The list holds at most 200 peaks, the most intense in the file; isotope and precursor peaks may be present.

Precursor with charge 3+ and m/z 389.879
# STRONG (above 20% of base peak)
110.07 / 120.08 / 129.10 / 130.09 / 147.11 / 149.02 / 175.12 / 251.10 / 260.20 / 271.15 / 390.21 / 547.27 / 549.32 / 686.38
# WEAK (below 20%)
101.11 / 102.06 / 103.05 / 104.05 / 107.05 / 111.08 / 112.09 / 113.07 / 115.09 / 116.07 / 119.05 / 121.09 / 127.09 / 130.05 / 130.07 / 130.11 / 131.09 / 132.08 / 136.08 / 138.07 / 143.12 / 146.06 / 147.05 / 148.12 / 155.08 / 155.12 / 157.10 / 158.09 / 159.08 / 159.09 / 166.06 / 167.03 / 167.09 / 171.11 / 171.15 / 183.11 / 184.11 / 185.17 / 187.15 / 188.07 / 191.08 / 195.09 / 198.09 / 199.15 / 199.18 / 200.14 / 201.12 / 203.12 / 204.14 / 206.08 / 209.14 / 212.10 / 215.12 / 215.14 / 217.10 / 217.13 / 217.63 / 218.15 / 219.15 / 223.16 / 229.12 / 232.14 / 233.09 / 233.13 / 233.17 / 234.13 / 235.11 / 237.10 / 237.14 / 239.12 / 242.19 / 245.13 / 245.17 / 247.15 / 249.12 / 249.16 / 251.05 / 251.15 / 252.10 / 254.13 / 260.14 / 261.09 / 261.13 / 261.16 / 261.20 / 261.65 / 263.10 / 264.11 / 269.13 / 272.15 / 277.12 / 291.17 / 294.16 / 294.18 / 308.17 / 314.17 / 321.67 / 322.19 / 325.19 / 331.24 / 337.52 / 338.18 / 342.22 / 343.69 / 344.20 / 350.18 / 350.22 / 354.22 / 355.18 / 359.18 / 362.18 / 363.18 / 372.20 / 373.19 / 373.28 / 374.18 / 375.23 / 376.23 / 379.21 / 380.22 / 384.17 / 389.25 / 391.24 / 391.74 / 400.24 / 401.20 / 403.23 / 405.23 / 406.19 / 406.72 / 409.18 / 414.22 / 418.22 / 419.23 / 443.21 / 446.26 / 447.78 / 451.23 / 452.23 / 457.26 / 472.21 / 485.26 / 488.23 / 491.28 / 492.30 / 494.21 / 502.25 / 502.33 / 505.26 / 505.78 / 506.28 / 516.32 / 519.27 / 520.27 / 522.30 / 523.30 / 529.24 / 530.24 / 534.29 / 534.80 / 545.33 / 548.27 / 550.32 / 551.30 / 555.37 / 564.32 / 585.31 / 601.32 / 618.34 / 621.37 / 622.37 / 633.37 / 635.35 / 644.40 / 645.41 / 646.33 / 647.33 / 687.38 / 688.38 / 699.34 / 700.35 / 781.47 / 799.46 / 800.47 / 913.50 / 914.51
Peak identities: y1 +K at 147.11 | y2 +I at 260.20 | y3 +D at 375.23 | y4 +F at 522.30 | y4 2+ at 261.65 | y5 +V at 621.37 | b2 +NR at 271.15 | b3 +F at 418.22 | b4 +E at 547.27 | b5 +V at 646.33 | y1-H2O at 129.10 | y1-NH3 at 130.09 | y2-H2O at 242.19 | b2-NH3 at 254.13 | b3-NH3 at 401.20 | b4-NH3 at 530.24 | a4 at 519.27 | a5 at 618.34 | VFD internal at 362.18 | immonium K at 101.11 | immonium E at 102.06 | immonium R-NH3 at 112.09 | immonium F at 120.08 | immonium F isotope at 121.09 | y1-NH3 isotope at 131.09 | y1 isotope at 148.12 | b2 isotope at 272.15 | VFD internal isotope at 363.18 | y3 isotope at 376.23 | b3 isotope at 419.23 | a4 isotope at 520.27 | y4 isotope at 523.30 | b4 isotope at 548.27 | y5 isotope at 622.37 | b5 isotope at 647.33
Match: NRFEVFDIK (very strong)
Modified residues: none
Theoretical neutral mass: 1166.6084 Da
Intensity explained: 38%
Cleavages seen: 7 of 8
From protein: Dihydrolipoamide dehydrogenase-binding protein of pyruvate dehydrogenase complex (PDX1, Q5AKV6)
Location: 332-340
Species: Candida albicans
Observed mass: 1166.615 Da

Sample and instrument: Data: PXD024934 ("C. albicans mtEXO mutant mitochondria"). Sample from Candida albicans. Conditions of this sample: material: isolated mitochondria; extract: FASP trypsin digest. Proteolytic enzyme: trypsin. Spectra were recorded on LTQ Orbitrap Elite using HCD fragmentation.